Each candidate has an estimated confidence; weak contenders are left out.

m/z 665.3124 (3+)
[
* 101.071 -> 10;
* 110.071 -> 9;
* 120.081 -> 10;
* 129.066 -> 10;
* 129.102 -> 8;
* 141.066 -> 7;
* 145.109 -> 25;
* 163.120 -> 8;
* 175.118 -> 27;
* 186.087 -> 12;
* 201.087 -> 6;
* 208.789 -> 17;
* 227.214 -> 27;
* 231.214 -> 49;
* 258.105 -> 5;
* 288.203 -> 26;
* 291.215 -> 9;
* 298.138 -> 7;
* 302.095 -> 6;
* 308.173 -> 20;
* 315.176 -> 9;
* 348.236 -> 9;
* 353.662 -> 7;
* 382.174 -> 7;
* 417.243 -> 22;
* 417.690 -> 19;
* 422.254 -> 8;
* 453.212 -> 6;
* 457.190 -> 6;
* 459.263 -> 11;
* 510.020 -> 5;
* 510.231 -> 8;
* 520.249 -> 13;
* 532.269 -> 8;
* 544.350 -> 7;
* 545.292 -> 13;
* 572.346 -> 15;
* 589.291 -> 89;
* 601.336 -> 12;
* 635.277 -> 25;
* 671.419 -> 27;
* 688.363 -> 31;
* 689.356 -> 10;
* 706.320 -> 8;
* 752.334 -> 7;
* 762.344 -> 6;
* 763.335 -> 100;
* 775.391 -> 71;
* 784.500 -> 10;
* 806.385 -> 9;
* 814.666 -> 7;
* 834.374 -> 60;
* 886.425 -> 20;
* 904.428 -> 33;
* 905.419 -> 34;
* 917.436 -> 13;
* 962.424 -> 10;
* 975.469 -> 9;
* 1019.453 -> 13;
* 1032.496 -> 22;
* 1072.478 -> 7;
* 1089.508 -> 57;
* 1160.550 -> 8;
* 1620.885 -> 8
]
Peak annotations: 175.118 (y1), 288.203 (y2), 417.243 (y3), 532.269 (y4), 589.291 (y5), 688.363 (y6), 775.391 (y7), 904.428 (y8), 975.469 (y9), 1032.496 (y10), 1089.508 (y11), 1160.550 (y12), 308.173 (b1), 520.249 (b3), 635.277 (b4), 706.320 (b5), 763.335 (b6), 834.374 (b7), 905.419 (b8), 962.424 (b9), 1019.453 (b10), 886.425 (y8-H2O), 1072.478 (b11-H2O), 101.071 (int AG-CO), 129.066 (int AG), 186.087 (int AGG), 201.087 (int AE), 258.105 (int GAE), 302.095 (int DDA), 145.109 (whole tag)
Best candidate: [iTRAQ4plex]-YPDDAGAAGGAESVGDELR
Confidence in the match: confident, 99%
Precursor error: +0.4 ppm
Backbone bonds with an ion: 17 of 18
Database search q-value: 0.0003
Neutral mass: 1992.915 Da

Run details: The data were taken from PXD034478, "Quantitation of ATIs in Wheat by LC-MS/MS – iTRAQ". The study covers Triticum aestivum and Triticum turgidum subsp. durum. Sample conditions: material: wholemeal flour (grain); extract: total extractable protein (50% 1-propanol, Tris-HCl, DTT), tryptic peptides; itraq mix: control cultivar (114, 116) and ATI-silenced line (115, 117). Enzyme: trypsin. For these measurements the instrument was Q Exactive HF.